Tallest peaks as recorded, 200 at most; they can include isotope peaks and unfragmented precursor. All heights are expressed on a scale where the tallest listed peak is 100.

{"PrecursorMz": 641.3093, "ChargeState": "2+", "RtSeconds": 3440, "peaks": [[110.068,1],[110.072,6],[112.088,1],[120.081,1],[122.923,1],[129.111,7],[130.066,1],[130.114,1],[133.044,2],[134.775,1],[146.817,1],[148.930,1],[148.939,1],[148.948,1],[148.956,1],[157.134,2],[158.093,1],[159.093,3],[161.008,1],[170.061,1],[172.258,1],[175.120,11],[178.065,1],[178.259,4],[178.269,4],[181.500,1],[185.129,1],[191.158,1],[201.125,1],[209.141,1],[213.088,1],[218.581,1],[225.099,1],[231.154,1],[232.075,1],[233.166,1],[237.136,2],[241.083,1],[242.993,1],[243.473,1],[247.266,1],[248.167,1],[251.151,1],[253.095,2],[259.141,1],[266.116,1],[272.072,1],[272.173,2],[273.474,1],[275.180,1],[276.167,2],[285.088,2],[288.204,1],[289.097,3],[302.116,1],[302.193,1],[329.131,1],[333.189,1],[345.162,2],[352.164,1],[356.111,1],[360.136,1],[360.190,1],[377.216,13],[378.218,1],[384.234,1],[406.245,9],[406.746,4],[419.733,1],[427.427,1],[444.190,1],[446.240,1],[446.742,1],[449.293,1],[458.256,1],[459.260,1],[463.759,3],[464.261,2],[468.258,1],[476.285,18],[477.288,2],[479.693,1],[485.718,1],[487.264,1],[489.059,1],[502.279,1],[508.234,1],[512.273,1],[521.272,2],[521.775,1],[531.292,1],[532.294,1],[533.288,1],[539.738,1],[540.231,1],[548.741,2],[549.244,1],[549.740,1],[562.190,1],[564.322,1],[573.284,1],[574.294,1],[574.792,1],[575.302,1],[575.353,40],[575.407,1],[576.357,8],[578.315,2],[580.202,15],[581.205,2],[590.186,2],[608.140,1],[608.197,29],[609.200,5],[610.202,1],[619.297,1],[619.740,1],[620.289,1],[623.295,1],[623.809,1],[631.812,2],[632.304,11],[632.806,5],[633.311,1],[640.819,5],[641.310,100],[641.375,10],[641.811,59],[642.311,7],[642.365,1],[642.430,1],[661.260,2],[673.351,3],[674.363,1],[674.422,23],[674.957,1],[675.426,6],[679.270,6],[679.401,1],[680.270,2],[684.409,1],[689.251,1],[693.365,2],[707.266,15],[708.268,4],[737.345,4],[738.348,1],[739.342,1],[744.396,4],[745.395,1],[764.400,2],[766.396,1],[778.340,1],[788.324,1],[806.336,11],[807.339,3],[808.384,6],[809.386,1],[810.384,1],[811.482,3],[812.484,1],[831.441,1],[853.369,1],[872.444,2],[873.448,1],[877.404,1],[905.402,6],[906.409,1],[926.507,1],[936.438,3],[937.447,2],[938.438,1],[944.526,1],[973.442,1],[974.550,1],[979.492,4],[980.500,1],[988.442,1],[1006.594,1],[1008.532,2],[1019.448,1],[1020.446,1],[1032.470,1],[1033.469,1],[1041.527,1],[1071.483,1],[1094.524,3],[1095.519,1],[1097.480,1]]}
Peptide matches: {"(-17.03)-QEDDHVVVTTR": "99%"}
Elemental formula: C53H84N16O21; Calculated mass: 1280.5997 Da; Mass error: +3.4 ppm; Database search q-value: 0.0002; Observed mass: 1280.604 Da; Order not shown by the fragments: Q1-E2
Fragment annotation:
110.072	Imm-H
112.088	Imm-R-17
158.093	y1-17
175.120	y1
201.125	internal-VT
209.141	internal-HV-28
213.088	a2
225.099	internal-DH-28
237.136	internal-HV
241.083	b2
253.095	internal-DH
259.141	y2-17
276.167	y2
352.164	internal-DHV
356.111	b3
360.190	y3-17
377.216	y3
378.218	y3 isotope
406.245	y7^2+
406.746	y7^2+ isotope
459.260	y4-17
463.759	y8^2+
464.261	y8^2+ isotope
476.285	y4
477.288	y4 isotope
521.272	y9^2+
521.775	y9^2+ isotope
575.353	y5
576.357	y5 isotope
580.202	a5
581.205	a5 isotope
590.186	b5-18
608.197	b5
609.200	b5 isotope
610.202	b5 2nd isotope
632.304	p-18^2+
632.806	p-18^2+ isotope
633.311	p-18^2+ 2nd isotope
641.310	p^2+
641.811	p^2+ isotope
642.311	p^2+ 2nd isotope
674.422	y6
675.426	y6 isotope
679.270	a6
680.270	a6 isotope
689.251	b6-18
707.266	b6
708.268	b6 isotope
778.340	a7
788.324	b7-18
806.336	b7
807.339	b7 isotope
811.482	y7
812.484	y7 isotope
877.404	a8
905.402	b8
906.409	b8 isotope
926.507	y8
988.442	b9-18
1041.527	y9

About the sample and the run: The sample derives from Rhizobium etli CFN 42. Recorded for this sample: strain: CFN42; material: bacteroids from root nodules; setting: symbiosis with Phaseolus vulgaris; time: 18 days post-inoculation. The proteins had been digested by trypsin. Fragmentation: HCD; instrument: LTQ.